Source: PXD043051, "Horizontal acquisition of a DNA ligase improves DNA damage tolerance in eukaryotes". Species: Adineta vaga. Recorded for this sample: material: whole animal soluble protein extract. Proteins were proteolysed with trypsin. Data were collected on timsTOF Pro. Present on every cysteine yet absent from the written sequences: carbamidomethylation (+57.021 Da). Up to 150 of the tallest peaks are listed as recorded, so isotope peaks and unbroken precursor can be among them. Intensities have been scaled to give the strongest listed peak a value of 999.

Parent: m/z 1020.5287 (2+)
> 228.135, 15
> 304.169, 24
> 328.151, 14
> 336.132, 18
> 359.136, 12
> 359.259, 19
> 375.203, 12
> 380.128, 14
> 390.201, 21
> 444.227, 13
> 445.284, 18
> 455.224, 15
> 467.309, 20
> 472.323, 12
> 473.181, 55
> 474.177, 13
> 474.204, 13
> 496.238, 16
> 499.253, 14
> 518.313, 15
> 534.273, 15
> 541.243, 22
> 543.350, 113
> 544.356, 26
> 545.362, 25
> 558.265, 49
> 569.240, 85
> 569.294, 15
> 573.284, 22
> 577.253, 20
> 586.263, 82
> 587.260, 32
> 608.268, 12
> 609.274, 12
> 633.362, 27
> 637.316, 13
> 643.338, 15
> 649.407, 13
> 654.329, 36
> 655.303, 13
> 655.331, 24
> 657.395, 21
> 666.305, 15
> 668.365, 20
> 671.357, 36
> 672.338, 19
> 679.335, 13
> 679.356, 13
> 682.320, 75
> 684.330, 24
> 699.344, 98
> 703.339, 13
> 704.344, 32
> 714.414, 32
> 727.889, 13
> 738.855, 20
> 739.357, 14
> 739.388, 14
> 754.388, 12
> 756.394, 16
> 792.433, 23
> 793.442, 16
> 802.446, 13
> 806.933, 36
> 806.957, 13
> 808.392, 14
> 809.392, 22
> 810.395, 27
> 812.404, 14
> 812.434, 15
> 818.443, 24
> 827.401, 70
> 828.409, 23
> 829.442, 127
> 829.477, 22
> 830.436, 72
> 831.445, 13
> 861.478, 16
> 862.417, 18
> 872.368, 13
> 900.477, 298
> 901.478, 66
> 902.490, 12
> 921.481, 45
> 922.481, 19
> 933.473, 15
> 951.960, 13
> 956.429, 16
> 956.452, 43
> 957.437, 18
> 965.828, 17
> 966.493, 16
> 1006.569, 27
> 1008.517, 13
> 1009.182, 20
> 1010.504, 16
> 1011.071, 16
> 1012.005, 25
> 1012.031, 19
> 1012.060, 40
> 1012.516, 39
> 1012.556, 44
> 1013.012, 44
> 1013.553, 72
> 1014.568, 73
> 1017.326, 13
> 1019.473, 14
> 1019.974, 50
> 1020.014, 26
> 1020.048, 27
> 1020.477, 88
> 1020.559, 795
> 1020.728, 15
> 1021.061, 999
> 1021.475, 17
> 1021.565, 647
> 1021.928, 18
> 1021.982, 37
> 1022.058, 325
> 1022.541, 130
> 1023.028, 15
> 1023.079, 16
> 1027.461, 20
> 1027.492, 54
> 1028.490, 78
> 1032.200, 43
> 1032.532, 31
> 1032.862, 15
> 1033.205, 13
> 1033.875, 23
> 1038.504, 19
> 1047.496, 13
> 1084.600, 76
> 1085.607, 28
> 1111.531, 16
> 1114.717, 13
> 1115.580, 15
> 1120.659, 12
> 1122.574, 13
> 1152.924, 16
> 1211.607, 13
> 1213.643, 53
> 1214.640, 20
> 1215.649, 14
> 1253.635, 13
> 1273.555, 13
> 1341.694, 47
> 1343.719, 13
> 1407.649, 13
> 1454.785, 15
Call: DGWNLLQEAIAN(+0.98)GNPSLVK (high)
Formula: C90H142N24O30 | Mass error: +5.1 ppm | Explained intensity: 27% | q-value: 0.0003 | Observed mass: 2039.043 Da | Stretches of unproven order: D1-W3, P15-S16, L17-K19
Peaks accounted for: 900.477: y9+, 829.442: y8+, 543.350: y5+, 699.344: b6+, 569.240: b5-NH3+, 586.263: b5+, 1084.600: y11+, 682.320: b6-NH3+, 1013.553: y10+, 827.401: b7+, 901.478: y9+ isotope, 473.181: b4+, 1027.492: b9+, 1213.643: y12+, 558.265: a5+, 1341.694: y13+, 1013.012: precursor-NH3++ 2nd isotope, 956.452: b8+, 1012.516: precursor-NH3++ isotope, 671.357: y13++, 714.414: y7+, 1085.607: y11+ isotope, 544.356: y5+ isotope, 1012.005: precursor-NH3++, 828.409: b7+ isotope, 809.392: b7-H2O+, 657.395: y6+, 1214.640: y12+ isotope, 359.259: y3+, 1454.785: y14+, 228.135: int NL, 1215.649: y12+ 2nd isotope, 812.404: y8-NH3+, 727.889: y14++, 1211.607: b11+, 1122.574: b10-H2O+, 359.136: b3+, 902.490: y9+ 2nd isotope